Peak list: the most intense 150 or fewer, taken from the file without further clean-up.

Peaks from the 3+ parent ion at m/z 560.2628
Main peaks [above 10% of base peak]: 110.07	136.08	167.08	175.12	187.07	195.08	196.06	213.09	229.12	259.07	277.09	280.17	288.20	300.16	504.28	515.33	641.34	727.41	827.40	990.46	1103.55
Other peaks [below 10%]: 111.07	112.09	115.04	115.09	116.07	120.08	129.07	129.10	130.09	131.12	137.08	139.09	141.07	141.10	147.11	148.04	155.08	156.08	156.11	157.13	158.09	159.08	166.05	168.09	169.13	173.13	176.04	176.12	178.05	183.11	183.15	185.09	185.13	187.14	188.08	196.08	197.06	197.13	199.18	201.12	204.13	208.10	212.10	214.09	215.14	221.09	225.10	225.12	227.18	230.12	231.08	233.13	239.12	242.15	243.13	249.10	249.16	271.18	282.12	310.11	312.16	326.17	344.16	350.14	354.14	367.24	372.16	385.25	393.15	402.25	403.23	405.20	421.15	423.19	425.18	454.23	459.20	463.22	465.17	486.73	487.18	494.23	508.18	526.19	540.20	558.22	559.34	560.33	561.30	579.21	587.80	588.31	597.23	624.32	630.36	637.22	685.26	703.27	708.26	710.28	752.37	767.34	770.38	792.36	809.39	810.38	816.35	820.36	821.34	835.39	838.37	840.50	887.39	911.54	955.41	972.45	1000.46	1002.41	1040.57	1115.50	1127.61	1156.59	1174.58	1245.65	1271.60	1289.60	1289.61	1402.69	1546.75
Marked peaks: 175.12 (y1); 288.20 (y2); 403.23 (y3); 504.28 (y4); 641.34 (y5); 770.38 (y6); 827.40 (y7); 990.46 (y8); 1103.55 (y9); 1174.58 (y10); 587.80 (y10++); 1289.61 (y11); 1402.69 (y12); 277.09 (b2); 158.09 (y1-NH3); 271.18 (y2-NH3); 624.32 (y5-NH3); 312.16 (y5-H2O++); 752.37 (y6-H2O); 809.39 (y7-H2O); 810.38 (y7-NH3); 405.20 (y7-H2O++); 972.45 (y8-H2O); 486.73 (y8-H2O++); 1156.59 (y10-H2O); 1271.60 (y11-H2O); 213.09 (b2-CH4SO); 259.07 (b2-H2O); 326.17 (b3-CH4SO); 372.16 (b3-H2O); 487.18 (b4-H2O); 558.22 (b5-H2O); 157.13 (AL-CO internal); 159.08 (DA-CO internal); 185.13 (AL internal); 187.07 (DA internal); 201.12 (ID-CO internal); 229.12 (ID internal); 239.12 (HT internal); 300.16 (IDA internal); 350.14 (YGE internal); 354.14 (HTD internal); 425.18 (GEHT internal); 463.22 (DALY internal); 110.07 (H immonium); 112.09 (R-NH3 immonium); 136.08 (Y immonium); 111.07 (H immonium isotope); 137.08 (Y immonium isotope); 176.12 (y1 isotope); 188.08 (DA internal isotope); 214.09 (b2-CH4SO isotope); 230.12 (ID internal isotope)
Ranking:
  EM[Oxidation]IDALYGEHTDLR (prob. 0.99)
Chemical formula: C71H111N19O26S | Intensity explained: 58% | Backbone bonds with an ion: 12 of 13 | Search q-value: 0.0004 | Stretches of unproven order: E1-M2

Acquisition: The study's record names Spodoptera frugiperda and Trichoplusia ni. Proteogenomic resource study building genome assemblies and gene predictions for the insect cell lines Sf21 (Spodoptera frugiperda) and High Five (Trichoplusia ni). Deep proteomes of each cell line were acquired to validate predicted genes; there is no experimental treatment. Recorded for this sample: strain: Sf21; material: cells; extract: tryptic peptides, high pH reversed-phase prefractionated; method: MaxQuant Andromeda peak list, HCD FTMS. Proteolysis was carried out with trypsin. Where isotope peaks gave a fragment's charge, it was converted to its singly charged m/z.